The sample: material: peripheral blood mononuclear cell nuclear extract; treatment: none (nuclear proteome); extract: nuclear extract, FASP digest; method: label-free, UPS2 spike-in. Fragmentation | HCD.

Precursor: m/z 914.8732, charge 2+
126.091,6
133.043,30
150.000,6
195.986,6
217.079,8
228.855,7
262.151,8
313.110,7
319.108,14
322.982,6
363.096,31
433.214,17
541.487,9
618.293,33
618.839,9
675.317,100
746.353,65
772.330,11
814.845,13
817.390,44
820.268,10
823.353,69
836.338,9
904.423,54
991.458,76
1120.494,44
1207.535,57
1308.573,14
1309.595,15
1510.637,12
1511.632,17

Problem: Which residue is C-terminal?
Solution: R, that is, arginine.

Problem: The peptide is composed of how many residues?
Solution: Residues: 19.

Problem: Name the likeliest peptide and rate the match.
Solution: SAC(cam)SDTSESSAAGGQGNSR, 99%

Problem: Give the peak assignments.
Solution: 262.151 = y2, 433.214 = y4, 618.293 = y6, 675.317 = y7, 746.353 = y8, 817.390 = y9, 904.423 = y10, 991.458 = y11, 1120.494 = y12, 1207.535 = y13, 1308.573 = y14, 1510.637 = y16, 319.108 = b3, 820.268 = b8-H2O, 363.096 = int(C(cam)SD), 133.043 = imm C(cam), 1511.632 = y16 isotope

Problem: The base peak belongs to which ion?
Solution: That's y7 at m/z 675.317, in other words the last 7 residues (GGQGNSR), charge 1+.

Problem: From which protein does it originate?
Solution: Microtubule-actin cross-linking factor 1, isoforms 6/7 (MACF1, O94854), residues 3469 to 3487.

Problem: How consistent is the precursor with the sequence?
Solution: Error +1.6 ppm vs. calculated m/z 914.8717.